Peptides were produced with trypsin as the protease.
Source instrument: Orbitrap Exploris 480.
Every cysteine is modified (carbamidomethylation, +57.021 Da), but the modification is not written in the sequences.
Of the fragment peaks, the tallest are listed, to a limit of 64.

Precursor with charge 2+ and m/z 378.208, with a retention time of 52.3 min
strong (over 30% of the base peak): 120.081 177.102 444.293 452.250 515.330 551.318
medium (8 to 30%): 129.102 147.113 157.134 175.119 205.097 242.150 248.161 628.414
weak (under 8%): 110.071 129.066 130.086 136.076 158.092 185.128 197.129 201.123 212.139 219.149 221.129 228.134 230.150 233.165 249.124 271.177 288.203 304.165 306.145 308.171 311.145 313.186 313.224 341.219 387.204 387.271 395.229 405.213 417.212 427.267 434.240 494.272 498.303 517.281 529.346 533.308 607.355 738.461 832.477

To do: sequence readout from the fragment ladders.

The precursor's neutral mass is 754.401 Da, given m/z 378.208 and charge 2+.

For the y series, read from the C-terminus and start from water plus a proton (19.018):
y1 147.113: +128.095 = K
y2 248.161: +101.048 = T
y3 395.229: +147.068 = F
y4 452.250: +57.021 = G
y5 551.318: +99.068 = V
From the last y ion to the intact peptide (MH+): 204.09 = tentatively F + G, order unknown

Take a proton (1.007) as the start and read the b series from the N-terminus:
b2 205.097: +204.090 = tentatively F + G, order unknown
b3 304.165: +99.068 = V

The steps fix <204.090>VGFTK, where a mass stands for residues that they leave open.

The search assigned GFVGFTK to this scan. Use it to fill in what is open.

GF accounts for the 204.090 gap (calc. 204.090).
The whole peptide comes to 754.401 Da, against 754.401 measured.

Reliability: very strong
Fragment matches: immonium F at 120.081; y1-H2O at 129.102; y1-NH3 at 130.086; y1 at 147.113; a2 at 177.102; b2 at 205.097; internal FT-CO at 221.129; y2-H2O at 230.150; y2 at 248.161; internal FT at 249.124; b3 at 304.165; internal GFT at 306.145; y3 at 395.229; internal VGFT at 405.213; y4-H2O at 434.240; y4 at 452.250; y5-H2O at 533.308; y5 at 551.318